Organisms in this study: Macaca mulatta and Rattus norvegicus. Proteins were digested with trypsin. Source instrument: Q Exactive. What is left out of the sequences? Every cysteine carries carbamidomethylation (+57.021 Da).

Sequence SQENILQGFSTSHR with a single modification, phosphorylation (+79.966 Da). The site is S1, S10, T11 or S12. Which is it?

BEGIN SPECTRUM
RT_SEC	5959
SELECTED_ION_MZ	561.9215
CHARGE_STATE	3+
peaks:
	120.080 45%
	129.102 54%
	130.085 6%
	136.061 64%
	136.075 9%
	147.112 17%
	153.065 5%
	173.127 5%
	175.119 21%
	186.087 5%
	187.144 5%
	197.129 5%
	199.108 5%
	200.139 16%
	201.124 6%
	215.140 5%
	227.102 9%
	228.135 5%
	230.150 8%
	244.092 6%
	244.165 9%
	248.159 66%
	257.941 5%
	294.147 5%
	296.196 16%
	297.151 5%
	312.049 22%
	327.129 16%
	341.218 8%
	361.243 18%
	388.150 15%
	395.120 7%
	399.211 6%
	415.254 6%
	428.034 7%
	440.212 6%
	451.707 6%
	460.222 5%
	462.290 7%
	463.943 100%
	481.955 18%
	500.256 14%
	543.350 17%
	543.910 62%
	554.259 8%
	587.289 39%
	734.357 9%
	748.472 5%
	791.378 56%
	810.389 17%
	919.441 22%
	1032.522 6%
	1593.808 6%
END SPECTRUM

A modification at S1 accounts for y5 at 587.289, y7 at 791.378 and y8 at 919.441, whereas one at S10 does not. Localization to S1 is in line with y5 at 587.289, y7 at 791.378 and y8 at 919.441; localization to T11 is not. Ion(s) y5 at 587.289, y7 at 791.378 and y8 at 919.441: match for S1, no match for S12. The answer is S1, corresponding to S(+79.97)QENILQGFSTSHR.

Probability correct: 0.99
Identified fragments: imm(F) at 120.08, y1 at 175.12, y5++ at 294.15, b3-H3PO4 at 327.13, int(NIL) at 341.22, y3 at 399.21, y8-NH3++ at 451.71, y8++ at 460.22, y4 at 500.26, b5-H3PO4 at 554.26, y5 at 587.29, y6 at 734.36, y7 at 791.38, y8 at 919.44, y9 at 1032.52